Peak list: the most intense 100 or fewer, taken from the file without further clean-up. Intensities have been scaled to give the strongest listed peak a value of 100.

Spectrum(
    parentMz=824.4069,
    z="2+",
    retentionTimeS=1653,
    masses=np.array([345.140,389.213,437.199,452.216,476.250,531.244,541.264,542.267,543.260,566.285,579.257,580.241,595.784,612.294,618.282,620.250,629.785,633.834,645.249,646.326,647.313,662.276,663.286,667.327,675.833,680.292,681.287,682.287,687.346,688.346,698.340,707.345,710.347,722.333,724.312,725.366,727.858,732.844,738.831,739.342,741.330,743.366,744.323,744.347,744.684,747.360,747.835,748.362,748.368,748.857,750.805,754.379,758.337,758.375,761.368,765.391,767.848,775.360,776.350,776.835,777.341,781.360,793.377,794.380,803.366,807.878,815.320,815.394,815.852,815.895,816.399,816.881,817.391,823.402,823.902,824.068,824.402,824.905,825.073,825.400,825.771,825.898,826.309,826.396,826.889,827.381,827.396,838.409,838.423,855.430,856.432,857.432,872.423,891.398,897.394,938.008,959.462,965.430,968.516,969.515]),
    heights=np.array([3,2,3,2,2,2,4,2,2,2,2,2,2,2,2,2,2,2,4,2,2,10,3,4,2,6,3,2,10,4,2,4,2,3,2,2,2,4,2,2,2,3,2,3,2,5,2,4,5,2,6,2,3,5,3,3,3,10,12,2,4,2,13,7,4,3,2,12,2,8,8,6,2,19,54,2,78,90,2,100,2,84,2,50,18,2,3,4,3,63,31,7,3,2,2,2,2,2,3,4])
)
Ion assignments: 345.140 -> int. TEN, 389.213 -> y3+, 476.250 -> y4+, 662.276 -> b6-H2O+, 663.286 -> b6-H2O+ M+1, 680.292 -> b6+, 687.346 -> y6+, 688.346 -> y6+ M+1, 698.340 -> y13-H2O++, 707.345 -> y13++, 758.375 -> y7+, 775.360 -> b7-H2O+, 776.350 -> b7-NH3+, 793.377 -> b7+, 794.380 -> b7+ M+1, 815.394 -> prec-H2O++, 815.895 -> prec-H2O++ M+1, 816.399 -> prec-H2O++ M+2, 824.402 -> prec++, 824.905 -> prec++ M+1, 825.400 -> prec++ M+2, 825.898 -> prec++ M+3, 838.409 -> y8-NH3+, 855.430 -> y8+, 856.432 -> y8+ M+1, 857.432 -> y8+ M+2, 872.423 -> b8-H2O+, 968.516 -> y9+
ID: YATENTIPAPNSNQK (confidence 0.99)
Elemental formula: C70H110N20O26
Theoretical neutral mass: 1646.7900 Da
Backbone bonds with an ion: 7 of 14
Measured neutral mass: 1646.799 Da

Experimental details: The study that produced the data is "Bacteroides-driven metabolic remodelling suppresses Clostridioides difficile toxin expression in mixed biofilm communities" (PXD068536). The origin of the sample is Phocaeicola dorei CL02T00C15. Proteins were proteolysed with trypsin. Mass spectrometer used: timsTOF Pro.